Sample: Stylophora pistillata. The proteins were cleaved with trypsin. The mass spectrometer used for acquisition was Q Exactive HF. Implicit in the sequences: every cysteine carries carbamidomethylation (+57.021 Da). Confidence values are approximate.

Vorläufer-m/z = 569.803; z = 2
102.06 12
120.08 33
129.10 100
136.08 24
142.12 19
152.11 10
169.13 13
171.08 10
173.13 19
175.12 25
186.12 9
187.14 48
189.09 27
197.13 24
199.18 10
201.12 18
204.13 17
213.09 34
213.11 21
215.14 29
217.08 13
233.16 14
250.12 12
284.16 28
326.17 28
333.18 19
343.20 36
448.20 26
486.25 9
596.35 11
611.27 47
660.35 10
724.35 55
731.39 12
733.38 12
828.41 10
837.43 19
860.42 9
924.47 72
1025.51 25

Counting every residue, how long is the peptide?
A total of 10 residues.

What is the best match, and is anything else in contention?
LTSLLYDEGK
Chance of being right: 99%

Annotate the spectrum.
102.06 imm E, 129.10 y1-H2O, 136.08 imm Y, 171.08 int(TS-H2O), 173.13 int(SL-CO), 186.12 y2-H2O, 187.14 a2, 189.09 int(TS), 197.13 b2-H2O, 201.12 int(SL), 204.13 y2, 215.14 b2, 284.16 b3-H2O, 333.18 y3, 448.20 y4, 611.27 y5, 724.35 y6, 837.43 y7, 924.47 y8, 1025.51 y9

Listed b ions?
b2.

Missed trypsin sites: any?
No site was missed.